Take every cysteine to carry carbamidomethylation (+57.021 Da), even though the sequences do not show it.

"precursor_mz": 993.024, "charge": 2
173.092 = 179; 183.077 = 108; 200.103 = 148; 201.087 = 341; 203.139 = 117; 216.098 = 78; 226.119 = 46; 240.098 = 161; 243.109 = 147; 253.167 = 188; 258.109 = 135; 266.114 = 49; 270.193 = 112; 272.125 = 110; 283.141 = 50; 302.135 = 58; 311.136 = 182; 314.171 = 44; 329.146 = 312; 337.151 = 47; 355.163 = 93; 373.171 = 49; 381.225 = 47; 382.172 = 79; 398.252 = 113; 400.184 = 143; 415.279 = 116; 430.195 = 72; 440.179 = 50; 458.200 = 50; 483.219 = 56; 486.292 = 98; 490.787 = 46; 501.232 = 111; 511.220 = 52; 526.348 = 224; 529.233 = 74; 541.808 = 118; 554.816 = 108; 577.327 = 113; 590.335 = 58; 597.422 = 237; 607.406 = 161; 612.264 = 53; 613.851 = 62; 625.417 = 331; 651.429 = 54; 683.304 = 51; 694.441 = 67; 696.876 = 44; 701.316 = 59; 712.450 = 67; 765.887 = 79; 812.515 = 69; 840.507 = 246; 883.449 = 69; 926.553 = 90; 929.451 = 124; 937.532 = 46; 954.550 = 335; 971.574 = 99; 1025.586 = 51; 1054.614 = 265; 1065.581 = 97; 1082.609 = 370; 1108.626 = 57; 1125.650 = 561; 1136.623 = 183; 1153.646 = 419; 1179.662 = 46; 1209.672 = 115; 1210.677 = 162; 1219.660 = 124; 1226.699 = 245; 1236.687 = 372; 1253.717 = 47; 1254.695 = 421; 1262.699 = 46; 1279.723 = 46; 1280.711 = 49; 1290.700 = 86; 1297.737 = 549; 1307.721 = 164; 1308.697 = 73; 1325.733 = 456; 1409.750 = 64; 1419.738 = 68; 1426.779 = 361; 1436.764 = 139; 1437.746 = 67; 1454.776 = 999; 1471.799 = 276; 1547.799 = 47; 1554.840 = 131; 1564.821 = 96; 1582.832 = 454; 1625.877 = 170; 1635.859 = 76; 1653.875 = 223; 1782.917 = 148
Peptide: IRQKVSQNQATAEQAEAL [0.99]
PTMs: none
Calculated mass: 1984.0338 Da
From protein: SGTA homodimerisation domain-containing protein (sgt-1, Q21746)
Protein positions: 34-51
Species: Caenorhabditis elegans
Measured neutral mass: 1984.033 Da
Residues the ladder does not order: I1-R2, A17-L18
Peak labels:
b13 1454.78
a10 1125.65
a12 1297.74
b12 1325.73
b14 1582.83
b11 1254.70
b10 1153.65
b11-18 1236.69
b9 1082.61
a13 1426.78
int. AE 201.09
b8 954.55
b5 625.42
int. AEQ 329.15
a9 1054.61
b7 840.51
a11 1226.70
a5 597.42
b4 526.35
b15 1653.88
b2-17 253.17
b10-17 1136.62
int. AEQ-18 311.14
int. AT 173.09
a15 1625.88
b12-18 1307.72
int. EQ-18 240.10
b5-18 607.41
int. QA 200.10
b16 1782.92
int. QN 243.11
int. AEQA 400.18
b13-18 1436.76
int. EQ 258.11
a14 1554.84
b9^2+ 541.81
y2 203.14
b10^2+ 577.33
b3 398.25
b2 270.19
int. AEA 272.13
int. AE-18 183.08
b9-17 1065.58
b14-18 1564.82
a8 926.55
int. SQ 216.10
b15-18 1635.86
b12-17 1308.70
int. TAEQ 430.20
b16-17^2+ 883.45
a7 812.52
b6 712.45
b13-17 1437.75
b6-18 694.44
int. TAE 302.14
int. SQNQ 458.20
int. ATAE 373.17
b3-17 381.23
b8-17 937.53
y3-18 314.17

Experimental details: The material is from Caenorhabditis elegans. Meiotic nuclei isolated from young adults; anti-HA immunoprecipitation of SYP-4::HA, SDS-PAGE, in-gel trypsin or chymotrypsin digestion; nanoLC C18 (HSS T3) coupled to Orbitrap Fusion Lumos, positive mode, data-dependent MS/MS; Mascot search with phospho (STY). Conditions of this sample: strain: syp-4::ha(ie29); gfp::cosa-1(meIs8); genotype: HA-tagged SYP-4, GFP-tagged COSA-1; material: meiotic nuclei from germline; time: young adult (48 hours after L1); medium: peptone-enriched nematode growth medium with E. coli OP50; treatment: bait: anti-HA antibody (SYP-4::HA); extract: anti-HA immunoprecipitation, in-gel digestion. Digest: chymotrypsin.